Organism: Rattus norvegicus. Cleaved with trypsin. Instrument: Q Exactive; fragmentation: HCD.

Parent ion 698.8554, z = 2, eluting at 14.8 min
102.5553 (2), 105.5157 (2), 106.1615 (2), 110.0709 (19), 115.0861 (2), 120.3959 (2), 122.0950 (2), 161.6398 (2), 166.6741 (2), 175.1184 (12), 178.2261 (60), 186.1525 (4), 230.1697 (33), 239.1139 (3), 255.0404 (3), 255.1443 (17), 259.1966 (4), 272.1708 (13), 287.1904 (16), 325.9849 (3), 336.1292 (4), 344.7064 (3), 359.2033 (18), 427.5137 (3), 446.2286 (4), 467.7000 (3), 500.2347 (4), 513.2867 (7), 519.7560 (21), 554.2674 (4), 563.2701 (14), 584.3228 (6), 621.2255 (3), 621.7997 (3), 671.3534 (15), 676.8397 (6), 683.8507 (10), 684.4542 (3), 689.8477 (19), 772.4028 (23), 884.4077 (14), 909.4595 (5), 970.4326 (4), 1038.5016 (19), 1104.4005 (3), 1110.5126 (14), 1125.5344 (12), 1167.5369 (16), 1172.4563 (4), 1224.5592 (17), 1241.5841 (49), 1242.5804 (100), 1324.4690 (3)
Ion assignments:
175.1184,y1
272.1708,y2
359.2033,y3
1110.5126,y10
287.1904,b1
513.2867,b3
584.3228,b4
671.3534,b5
772.4028,b6
909.4595,b7
1038.5016,b8
519.7560,b8^2
1125.5344,b9
563.2701,b9^2
255.1443,y2-17
446.2286,b7-18^2
554.2674,b9-18^2
259.1966,a1
689.8477,precursor-18^2
239.1139,TH internal
110.0709,Imm-H
230.1697,intact tag
Shortlist: {"(tmt)-GPEASTHESPR": "near certain"}
Calculated mass: 1395.6945 Da
Explained intensity: 47%
Source protein: Condensin complex subunit 1 (Ncapd2, A6ILS7)
Position in protein: 567-577
Precursor neutral mass: 1395.696 Da
Residues whose order the peaks leave open: P2-E3